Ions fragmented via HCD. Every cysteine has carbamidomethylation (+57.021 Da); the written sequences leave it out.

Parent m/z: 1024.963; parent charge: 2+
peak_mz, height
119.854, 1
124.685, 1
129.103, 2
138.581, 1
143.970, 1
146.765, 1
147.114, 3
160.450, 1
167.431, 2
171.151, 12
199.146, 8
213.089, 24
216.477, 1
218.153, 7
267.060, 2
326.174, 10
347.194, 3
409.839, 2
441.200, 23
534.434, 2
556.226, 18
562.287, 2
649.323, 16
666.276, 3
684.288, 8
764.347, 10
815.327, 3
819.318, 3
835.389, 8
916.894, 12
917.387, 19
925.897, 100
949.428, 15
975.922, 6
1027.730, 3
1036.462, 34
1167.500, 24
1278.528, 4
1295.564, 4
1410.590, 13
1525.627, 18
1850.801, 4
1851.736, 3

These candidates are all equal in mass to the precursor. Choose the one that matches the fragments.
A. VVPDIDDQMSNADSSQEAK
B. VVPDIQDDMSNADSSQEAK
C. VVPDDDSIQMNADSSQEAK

A, VVPDIDDQMSNADSSQEAK. Series b and y, matched ions: 16 for A, 14 for B and 11 for C.

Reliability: confident
Annotated peaks:
- y1-H2O, 129.10
- y1, 147.11
- a2, 171.15
- b2, 199.15
- internal PD, 213.09
- y2, 218.15
- internal PDI, 326.17
- y3, 347.19
- internal PDID, 441.20
- internal PDIDD, 556.23
- y5, 562.29
- y6, 649.32
- internal PDIDDQ, 684.29
- y7, 764.35
- y8, 835.39
- y17-H2O++, 916.89
- y17-NH3++, 917.39
- y17++, 925.90
- y9, 949.43
- y10, 1036.46
- y11, 1167.50
- y12-NH3, 1278.53
- y12, 1295.56
- y13, 1410.59
- y14, 1525.63
- y17, 1850.80